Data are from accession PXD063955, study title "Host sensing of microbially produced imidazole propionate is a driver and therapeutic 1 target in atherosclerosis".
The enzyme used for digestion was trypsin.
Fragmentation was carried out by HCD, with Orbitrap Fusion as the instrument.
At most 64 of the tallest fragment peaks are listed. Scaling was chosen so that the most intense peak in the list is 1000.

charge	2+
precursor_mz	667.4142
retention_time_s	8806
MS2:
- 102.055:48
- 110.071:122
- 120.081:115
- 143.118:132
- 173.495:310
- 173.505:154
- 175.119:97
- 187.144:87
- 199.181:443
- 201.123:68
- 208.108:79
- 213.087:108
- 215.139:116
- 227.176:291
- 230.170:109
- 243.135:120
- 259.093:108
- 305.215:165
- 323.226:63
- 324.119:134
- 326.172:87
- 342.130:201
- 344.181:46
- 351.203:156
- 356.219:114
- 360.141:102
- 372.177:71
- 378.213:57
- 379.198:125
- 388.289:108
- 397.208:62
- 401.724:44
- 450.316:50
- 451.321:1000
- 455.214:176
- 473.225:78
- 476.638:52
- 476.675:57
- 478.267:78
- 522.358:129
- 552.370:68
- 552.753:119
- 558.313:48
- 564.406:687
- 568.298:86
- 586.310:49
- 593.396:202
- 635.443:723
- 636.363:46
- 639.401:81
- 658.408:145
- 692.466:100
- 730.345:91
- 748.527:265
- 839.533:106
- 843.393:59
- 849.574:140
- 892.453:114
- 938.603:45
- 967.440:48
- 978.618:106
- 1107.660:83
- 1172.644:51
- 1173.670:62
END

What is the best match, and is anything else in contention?
IIEETLALK[TMTpro] (0.99)

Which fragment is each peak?
102.06 [Imm-E]; 187.14 [int(TL-CO)]; 199.18 [a(2)+]; 215.14 [int(TL)]; 227.18 [b(2)+]; 243.14 [int(IE)]; 259.09 [int(EE)]; 305.22 [whole tag]; 326.17 [int(ETL-H2O)]; 342.13 [int(EET-H2O)]; 344.18 [int(ETL)]; 356.22 [b(3)+]; 360.14 [int(EET)]; 372.18 [int(IEE)]; 451.32 [y(1)+]; 473.23 [int(IEET)]; 558.31 [a(5)+]; 564.41 [y(2)+]; 568.30 [b(5)-H2O+]; 586.31 [b(5)+]; 635.44 [y(3)+]; 658.41 [parent-H2O++]; 748.53 [y(4)+]; 849.57 [y(5)+]; 978.62 [y(6)+]; 1107.66 [y(7)+]

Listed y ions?
y1, y2, y3, y4, y5, y6 and y7.

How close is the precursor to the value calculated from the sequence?
The deviation from the calculated m/z of 667.4167 is -3.8 ppm.

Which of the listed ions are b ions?
b2, b3 and b5.